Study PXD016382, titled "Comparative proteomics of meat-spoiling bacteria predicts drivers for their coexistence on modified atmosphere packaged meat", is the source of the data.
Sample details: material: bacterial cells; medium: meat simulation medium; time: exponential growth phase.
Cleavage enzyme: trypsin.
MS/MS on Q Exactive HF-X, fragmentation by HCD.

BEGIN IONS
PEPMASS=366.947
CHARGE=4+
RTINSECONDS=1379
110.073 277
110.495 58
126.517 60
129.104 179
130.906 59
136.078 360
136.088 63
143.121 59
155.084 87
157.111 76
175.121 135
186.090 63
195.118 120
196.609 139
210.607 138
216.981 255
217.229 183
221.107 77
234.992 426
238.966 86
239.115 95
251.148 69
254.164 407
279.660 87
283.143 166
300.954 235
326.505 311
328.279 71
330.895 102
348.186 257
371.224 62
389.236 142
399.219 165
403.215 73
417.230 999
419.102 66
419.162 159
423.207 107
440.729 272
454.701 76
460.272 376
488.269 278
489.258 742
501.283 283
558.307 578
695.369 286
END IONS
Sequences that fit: {"RPYAPGQHGPTQR": "99%"}
PTMs: none
Explained intensity: 69%
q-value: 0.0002
Observed mass: 1463.759 Da
Assigned peaks: 175.121 [y1] | 501.283 [y4] | 251.148 [y4++] | 558.307 [y5] | 279.660 [y5++] | 695.369 [y6] | 348.186 [y6++] | 440.729 [y8++] | 489.258 [y9++] | 326.505 [y9+++] | 254.164 [b2] | 417.230 [b3] | 488.269 [b4] | 157.111 [y1-H2O] | 403.215 [y7-H2O++] | 399.219 [b3-H2O] | 389.236 [a3] | 460.272 [a4] | 155.084 [internal-PG] | 186.090 [internal-GQ] | 283.143 [internal-PGQ] | 110.073 [H immonium] | 136.078 [Y immonium]